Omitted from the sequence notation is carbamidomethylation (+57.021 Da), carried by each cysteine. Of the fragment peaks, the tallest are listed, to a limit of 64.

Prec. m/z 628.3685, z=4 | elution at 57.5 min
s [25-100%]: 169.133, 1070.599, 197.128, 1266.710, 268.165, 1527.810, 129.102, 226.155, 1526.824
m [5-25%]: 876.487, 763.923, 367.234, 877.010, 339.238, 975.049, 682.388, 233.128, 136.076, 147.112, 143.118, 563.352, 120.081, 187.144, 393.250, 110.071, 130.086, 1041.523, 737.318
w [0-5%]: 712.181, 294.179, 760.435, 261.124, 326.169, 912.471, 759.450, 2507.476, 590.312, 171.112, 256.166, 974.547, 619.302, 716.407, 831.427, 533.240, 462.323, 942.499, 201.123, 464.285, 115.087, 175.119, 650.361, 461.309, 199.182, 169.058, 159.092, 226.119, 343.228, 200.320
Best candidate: PVAVPVPVPKPYPVPVDRPYPVK
Probability: 99%
Modifications: none; Monoisotopic mass: 2509.4461 Da; Precursor mass error: -0.5 ppm; Explained intensity: 77%; Protein: Cuticular protein precursor (409002, A0A7M6UWI2); Residues: 57-79; Order not fixed by the main ion series: P1-V2, P7-V8, P9-K10, P11-Y12, P13-V14, P15-D17, R18-Y20, P21-V22
Peak identities:
* 129.102 = y1-H2O
* 130.086 = y1-NH3
* 136.076 = Y immonium
* 143.118 = internal VA-CO
* 147.112 = y1
* 169.133 = a2
* 171.112 = internal VA
* 197.128 = b2
* 226.155 = internal PK
* 233.128 = internal PY-CO
* 261.124 = internal PY
* 268.165 = b3
* 294.179 = internal PVP
* 339.238 = a4
* 343.228 = y3
* 367.234 = b4
* 393.250 = internal VPVP
* 464.285 = b5
* 563.352 = b6
* 682.388 = internal PVPKPY
* 759.450 = y6
* 763.923 = y13 2+
* 876.487 = y15 2+
* 974.547 = y17 2+
* 1070.599 = y9
* 1266.710 = y11
* 1526.824 = y13

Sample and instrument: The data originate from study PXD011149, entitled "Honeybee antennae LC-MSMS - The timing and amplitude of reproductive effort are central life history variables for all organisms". This one is from Apis mellifera. Proteins were digested with trypsin. The mass spectrometer used for acquisition was Q Exactive.